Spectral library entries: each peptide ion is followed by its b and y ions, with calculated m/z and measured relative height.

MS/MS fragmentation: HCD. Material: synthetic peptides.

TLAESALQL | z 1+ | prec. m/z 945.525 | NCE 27
215.139 10 b(2)
260.160 24 y(2)
286.176 12 b(3)
373.245 14 y(3)
415.219 21 b(4)
502.251 14 b(5)
531.314 11 y(5)
573.288 100 b(6)
660.356 11 y(6)
686.372 86 b(7)
731.393 7 y(7)
814.430 54 b(8)

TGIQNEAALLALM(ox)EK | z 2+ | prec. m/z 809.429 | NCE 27
147.113 4 y(1)
159.076 7 b(2)
272.160 34 b(3)
276.155 11 y(2)
400.219 32 b(4)
423.191 41 y(3)
514.262 11 b(5)
536.275 44 y(4)
607.312 87 y(5)
643.305 23 b(6)
673.853 26 y(12)^2+
714.342 14 b(7)
720.396 68 y(6)
730.395 6 y(13)^2+
785.379 15 b(8)
833.480 55 y(7)
898.463 15 b(9)
904.517 75 y(8)
975.554 100 y(9)
1011.547 9 b(10)
1082.584 7 b(11)
1104.597 37 y(10)
1195.668 2 b(12)
1218.640 71 y(11)
1346.698 23 y(12)

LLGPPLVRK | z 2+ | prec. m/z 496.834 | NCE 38
147.113 10 y(1)
227.175 14 b(2)
284.197 4 b(3)
303.214 4 y(2)
306.713 14 y(5)^2+
355.240 29 y(6)^2+
381.250 1 b(4)
383.750 8 y(7)^2+
402.282 5 y(3)
440.292 2 y(8)^2+
515.366 10 y(4)
612.419 95 y(5)
709.472 19 y(6)
766.493 100 y(7)
879.577 15 y(8)